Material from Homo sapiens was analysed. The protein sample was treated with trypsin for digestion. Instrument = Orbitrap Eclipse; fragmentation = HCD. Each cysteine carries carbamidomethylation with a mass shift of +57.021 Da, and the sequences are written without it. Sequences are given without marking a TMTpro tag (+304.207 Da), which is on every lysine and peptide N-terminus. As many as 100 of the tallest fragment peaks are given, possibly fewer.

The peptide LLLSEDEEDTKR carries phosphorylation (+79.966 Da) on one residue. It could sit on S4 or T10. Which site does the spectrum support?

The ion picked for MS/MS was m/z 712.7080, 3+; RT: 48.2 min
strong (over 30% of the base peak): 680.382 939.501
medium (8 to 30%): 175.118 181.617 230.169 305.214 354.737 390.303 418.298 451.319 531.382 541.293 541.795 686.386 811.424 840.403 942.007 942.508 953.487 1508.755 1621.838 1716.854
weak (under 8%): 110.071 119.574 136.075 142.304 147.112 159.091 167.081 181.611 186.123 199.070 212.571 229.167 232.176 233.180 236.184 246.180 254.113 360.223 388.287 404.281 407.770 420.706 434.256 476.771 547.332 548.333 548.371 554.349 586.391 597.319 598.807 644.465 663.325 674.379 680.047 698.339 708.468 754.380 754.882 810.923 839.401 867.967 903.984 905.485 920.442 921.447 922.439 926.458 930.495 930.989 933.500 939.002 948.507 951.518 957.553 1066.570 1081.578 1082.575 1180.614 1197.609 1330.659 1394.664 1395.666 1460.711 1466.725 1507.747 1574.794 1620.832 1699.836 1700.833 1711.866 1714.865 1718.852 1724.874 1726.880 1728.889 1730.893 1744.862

Evidence: y3++ at 354.737, y6++ at 541.293 and y3 at 708.468. Fits S4. Does not fit T10. Result: site S4, LLLS[+79.9663]EDEEDTKR.

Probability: 99%
Ion assignments:
418.298	b1
531.382	b2
354.737	y3++
175.118	y1
541.795	y6++ 13C
305.214	tag ion
541.293	y6++
390.303	a1
708.468	y3
957.553	b6-H3PO4
598.807	y7++
644.465	b3
476.771	y5++
1395.666	y9-H3PO4 13C
680.047	prec-H3PO4+++
754.882	y10-H3PO4++ 13C
810.923	y11-H3PO4++
1507.747	y10-H3PO4
1082.575	y6 13C
1081.578	y6
1620.832	y11-H3PO4
1330.659	b9-H3PO4
754.380	y10-H3PO4++
1394.664	y9-H3PO4
663.325	y8++